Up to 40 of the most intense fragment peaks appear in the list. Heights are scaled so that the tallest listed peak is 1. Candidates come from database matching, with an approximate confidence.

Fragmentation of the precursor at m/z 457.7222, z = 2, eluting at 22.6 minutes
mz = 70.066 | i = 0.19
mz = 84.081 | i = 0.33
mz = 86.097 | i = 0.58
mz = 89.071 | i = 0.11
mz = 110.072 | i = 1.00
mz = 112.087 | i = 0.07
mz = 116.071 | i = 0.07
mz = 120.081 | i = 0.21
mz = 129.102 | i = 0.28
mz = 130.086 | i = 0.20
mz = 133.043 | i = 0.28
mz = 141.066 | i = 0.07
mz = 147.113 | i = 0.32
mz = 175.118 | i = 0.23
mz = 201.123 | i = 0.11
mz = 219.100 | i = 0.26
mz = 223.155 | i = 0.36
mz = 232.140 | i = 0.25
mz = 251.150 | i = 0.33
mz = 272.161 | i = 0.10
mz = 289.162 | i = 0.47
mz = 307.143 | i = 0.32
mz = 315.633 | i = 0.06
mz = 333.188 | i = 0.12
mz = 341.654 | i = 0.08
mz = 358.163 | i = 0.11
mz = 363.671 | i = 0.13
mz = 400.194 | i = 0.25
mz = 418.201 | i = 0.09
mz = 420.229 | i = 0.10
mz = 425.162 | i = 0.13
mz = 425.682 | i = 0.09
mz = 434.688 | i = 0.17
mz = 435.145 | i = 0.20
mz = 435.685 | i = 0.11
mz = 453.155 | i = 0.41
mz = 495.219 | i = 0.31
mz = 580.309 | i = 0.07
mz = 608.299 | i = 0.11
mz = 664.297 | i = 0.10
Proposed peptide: HLEDIC[Carbamidomethyl]K
Reliability: 0.99
PTMs: carbamidomethylation on C6; Precursor error: -3.2 ppm; Cleavages seen: 4 of 6; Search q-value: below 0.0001; Observed mass: 913.430 Da
Identified fragments: 84.081 -> imm(K-NH3); 86.097 -> imm(L/I); 110.072 -> imm(H); 129.102 -> y1-H2O+; 130.086 -> y1-NH3+; 133.043 -> imm(C(cam)); 147.113 -> y1+; 223.155 -> a2+; 251.150 -> b2+; 307.143 -> y2+; 358.163 -> internal LED; 420.229 -> y3+; 495.219 -> b4+; 580.309 -> a5+; 608.299 -> b5+; 664.297 -> y5+

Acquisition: The specimen is from Drosophila melanogaster. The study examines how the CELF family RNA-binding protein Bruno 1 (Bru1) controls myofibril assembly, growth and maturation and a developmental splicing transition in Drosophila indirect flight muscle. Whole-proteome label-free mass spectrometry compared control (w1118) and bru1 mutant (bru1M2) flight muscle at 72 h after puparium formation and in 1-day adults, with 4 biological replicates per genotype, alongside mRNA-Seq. Sample conditions: material: flight muscle. Proteins were digested with trypsin. Instrument: Q Exactive HF (fragmentation by HCD).